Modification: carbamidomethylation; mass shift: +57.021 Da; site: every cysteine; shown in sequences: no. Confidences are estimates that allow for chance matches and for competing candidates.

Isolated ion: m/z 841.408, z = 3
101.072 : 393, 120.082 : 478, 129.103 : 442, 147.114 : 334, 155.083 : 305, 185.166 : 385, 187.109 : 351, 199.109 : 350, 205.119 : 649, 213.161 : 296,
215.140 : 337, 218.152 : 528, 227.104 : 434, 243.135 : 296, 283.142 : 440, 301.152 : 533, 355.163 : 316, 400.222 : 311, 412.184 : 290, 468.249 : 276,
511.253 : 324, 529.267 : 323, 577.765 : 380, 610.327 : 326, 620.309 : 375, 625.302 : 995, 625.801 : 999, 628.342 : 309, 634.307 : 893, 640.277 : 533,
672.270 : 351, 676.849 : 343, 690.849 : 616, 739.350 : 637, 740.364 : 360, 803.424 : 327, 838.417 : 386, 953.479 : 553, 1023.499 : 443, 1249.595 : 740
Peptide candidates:
1. ATQVEVNPFGETPEGQVVCFDAK [99%]
Calculated monoisotopic mass: 2521.1795 Da
Share of listed intensity explained: 59%
Protein's organism: Homo sapiens
Residues the ladder does not order: A1-Q3, V6-T12, P13-E14, G15-Q16, C19-D21
Peak assignments: {"101.072": "immonium Q", "120.082": "immonium F", "129.103": "y1-18", "147.114": "y1", "155.083": "b2-18", "199.109": "internal-TP", "218.152": "y2", "227.104": "internal-PE", "283.142": "b3-18", "301.152": "b3", "400.222": "b4", "412.184": "internal-PEGQ", "511.253": "b5-18", "529.267": "b5", "610.327": "b6-18", "625.302": "y11^2+", "625.801": "y11^2+ isotope", "640.277": "y5", "739.350": "y6", "838.417": "y7", "1023.499": "y9", "1249.595": "y11"}

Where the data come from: Sample organism: Homo sapiens. Recorded for this sample: method: Q Exactive, LC-MS/MS. The fragments were produced by HCD.